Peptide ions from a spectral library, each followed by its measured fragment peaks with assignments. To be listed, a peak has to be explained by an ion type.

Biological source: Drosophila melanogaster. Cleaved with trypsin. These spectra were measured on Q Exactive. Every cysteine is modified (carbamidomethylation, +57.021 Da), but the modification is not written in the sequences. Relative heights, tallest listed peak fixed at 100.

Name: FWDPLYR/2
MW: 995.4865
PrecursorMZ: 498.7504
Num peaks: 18
120.081 53 imm(F)
136.076 4 imm(Y)
158.093 1 y1-NH3
159.092 10 imm(W)
175.119 12 y1
183.149 1 int(PL-CO)
211.143 1 int(PL)
302.114 2 int(WD)
306.160 18 a2
321.155 2 y2-NH3
334.155 6 b2
338.183 2 y2
449.185 1 b3
451.264 1 y3
531.298 3 y4-NH3
548.319 100 y4
663.346 23 y5
849.418 2 y6
Posterior probability: 99%

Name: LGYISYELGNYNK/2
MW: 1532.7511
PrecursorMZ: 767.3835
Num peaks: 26
129.102 12 y1-H2O
130.086 4 y1-NH3
136.076 100 imm(Y)
147.113 10 y1
171.113 6 b2
173.129 2 int(IS-CO)
201.124 6 int(IS)
221.091 2 int(GY)
223.108 2 int(SY-CO)
251.101 2 int(SY)
261.155 8 y2
306.182 2 a3
334.176 42 b3
346.175 2 y6-NH3^2
380.146 3 int(SYE)
421.206 3 int(GYIS)
424.219 5 y3
538.263 3 y4
595.281 21 y5
708.369 12 y6
837.414 13 y7
1000.471 23 y8
1069.498 2 y9-H2O
1087.506 74 y9
1200.577 15 y10
1420.668 4 y12
Posterior probability: 99%

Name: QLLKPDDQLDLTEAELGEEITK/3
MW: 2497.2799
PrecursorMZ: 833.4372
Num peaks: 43
102.055 11 imm(E)
129.102 50 y1-H2O
130.087 11 y1-NH3
147.113 17 y1
187.072 8 int(GE)
197.128 17 int(LT-H2O)
201.124 13 int(LD-CO)
213.087 8 int(PD)
214.155 17 a2
215.139 8 int(LT)
224.139 8 b2-H2O
229.118 18 int(LD)
231.098 14 int(TE)
242.150 19 b2
242.186 8 int(LK)
248.161 27 y2
316.114 13 int(GEE)
328.114 9 int(PDD)
342.202 8 int(LDL)
355.233 18 b3
361.244 10 y3
429.197 8 int(ELGE)
456.173 11 int(PDDQ)
490.286 18 y4
619.329 16 y5
676.351 100 y6
684.286 24 int(PDDQLD)
746.383 10 b13-H2O^2
789.437 54 y7
810.430 9 b7
918.479 51 y8
920.476 8 b8-H2O
921.468 13 b8-NH3
989.515 68 y9
1118.559 53 y10
1148.596 64 b10-H2O
1149.575 28 b10-NH3
1166.598 56 b10
1219.609 41 y11
1261.672 12 b11-H2O
1362.735 24 b12-H2O
1380.730 18 b12
1492.758 16 b13-NH3
Posterior probability: 99%